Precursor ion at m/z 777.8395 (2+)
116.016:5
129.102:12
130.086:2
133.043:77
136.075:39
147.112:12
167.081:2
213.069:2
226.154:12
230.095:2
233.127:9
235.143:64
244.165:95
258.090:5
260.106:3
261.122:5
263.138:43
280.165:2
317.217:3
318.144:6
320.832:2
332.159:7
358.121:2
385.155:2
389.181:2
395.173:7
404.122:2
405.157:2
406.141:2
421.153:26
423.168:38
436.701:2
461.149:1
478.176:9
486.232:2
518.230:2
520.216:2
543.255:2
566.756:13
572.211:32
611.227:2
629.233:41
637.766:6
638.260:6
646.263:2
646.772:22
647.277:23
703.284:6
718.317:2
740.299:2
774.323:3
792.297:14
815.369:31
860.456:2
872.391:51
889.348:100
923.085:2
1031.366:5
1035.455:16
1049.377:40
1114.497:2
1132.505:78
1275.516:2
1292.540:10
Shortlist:
#1 YVC[Carbamidomethyl]PYGPAGC[Carbamidomethyl]ADPK: 99%
PTMs: carbamidomethylation on C3 and carbamidomethylation on C10
Calculated monoisotopic mass: 1553.6643 Da
Bonds covered: 9 of 13
Precursor neutral mass: 1553.664 Da
Residues whose order the peaks leave open: Y1-V2, G9-D12
Peak identities: 147.112: y1; 244.165: y2; 647.277: y6; 718.317: y7; 815.369: y8; 872.391: y9; 436.701: y9^2+; 1035.455: y10; 518.230: y10^2+; 1132.505: y11; 566.756: y11^2+; 1292.540: y12; 646.772: y12^2+; 263.138: b2; 423.168: b3; 520.216: b4; 740.299: b6; 129.102: y1-18; 130.086: y1-17; 226.154: y2-18; 1114.497: y11-18; 1275.516: y12-17; 637.766: y12-18^2+; 638.260: y12-17^2+; 405.157: b3-18; 235.143: a2; 395.173: a3; 230.095: int. C[Carbamidomethyl]P-28; 233.127: int. PY-28; 258.090: int. C[Carbamidomethyl]P; 260.106: int. VC[Carbamidomethyl]; 261.122: int. PY; 318.144: int. PYG; 389.181: int. YGPA; 404.122: int. GC[Carbamidomethyl]AD; 421.153: int. C[Carbamidomethyl]PY; 478.176: int. C[Carbamidomethyl]PYG; 486.232: int. PYGPA; 543.255: int. PYGPAG; 572.211: int. PAGC[Carbamidomethyl]AD; 133.043: imm. C(cam); 136.075: imm. Y

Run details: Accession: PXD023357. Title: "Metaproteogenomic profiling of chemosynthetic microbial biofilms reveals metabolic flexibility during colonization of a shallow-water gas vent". Conditions of this sample: organism: microbial mat metagenome (Epsilon- and Gammaproteobacteria); material: filamentous microbial biofilm; setting: shallow-water marine gas vent, about 3 m depth; extract: total protein, Laemmli buffer and urea, in-gel trypsin digest; method: label-free nanoLC-MS/MS, C18, Q Exactive HF, data-dependent acquisition. Proteins were cut into peptides with trypsin.